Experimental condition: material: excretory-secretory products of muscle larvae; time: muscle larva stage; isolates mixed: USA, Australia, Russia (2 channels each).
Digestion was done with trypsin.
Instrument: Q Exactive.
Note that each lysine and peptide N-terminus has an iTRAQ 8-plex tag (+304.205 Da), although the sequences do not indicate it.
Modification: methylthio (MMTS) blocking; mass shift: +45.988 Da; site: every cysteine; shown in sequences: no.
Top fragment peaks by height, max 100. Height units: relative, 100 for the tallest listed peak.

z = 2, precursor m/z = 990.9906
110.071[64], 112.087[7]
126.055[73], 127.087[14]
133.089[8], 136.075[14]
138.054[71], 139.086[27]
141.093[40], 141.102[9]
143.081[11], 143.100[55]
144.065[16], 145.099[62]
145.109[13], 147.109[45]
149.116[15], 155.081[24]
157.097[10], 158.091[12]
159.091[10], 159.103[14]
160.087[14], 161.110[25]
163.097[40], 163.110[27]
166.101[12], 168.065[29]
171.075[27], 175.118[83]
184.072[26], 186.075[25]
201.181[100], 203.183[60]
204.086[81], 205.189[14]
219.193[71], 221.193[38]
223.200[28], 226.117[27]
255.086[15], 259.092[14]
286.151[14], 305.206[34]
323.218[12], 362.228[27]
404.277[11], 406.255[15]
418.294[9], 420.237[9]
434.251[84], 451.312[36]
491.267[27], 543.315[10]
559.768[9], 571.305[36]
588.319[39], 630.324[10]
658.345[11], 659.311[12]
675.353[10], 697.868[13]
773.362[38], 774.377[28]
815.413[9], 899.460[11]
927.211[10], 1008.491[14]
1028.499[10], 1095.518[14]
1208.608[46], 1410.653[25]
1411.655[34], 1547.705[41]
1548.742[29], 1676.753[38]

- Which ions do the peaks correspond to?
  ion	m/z
y1 +R	175.118
y4 +WVQ	588.319
y7 +YQE	1008.491
y8 +S	1095.518
y9 +I	1208.608
y11 +SD	1410.653
y12 +H	1547.705
y12^2+	774.377
b1 +Q(+0.98)	434.251
b2 +H	571.305
b3 +S	658.345
b4 +D	773.362
y1-17	158.091
y2-17	286.151
b7-18^2+	559.768
a1	406.255
a2	543.315
imm H	110.071
imm R-17	112.087
imm Y	136.075
imm W	159.091
y11 isotope	1411.655

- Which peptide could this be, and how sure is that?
  Q(+0.98)HSDISYQEWVQR [0.99]

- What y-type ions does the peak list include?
  y1, y4, y7, y8, y9, y11 and y12.

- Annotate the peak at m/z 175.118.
  m/z 175.118 represents y1, namely the last residue (R), charge 1+.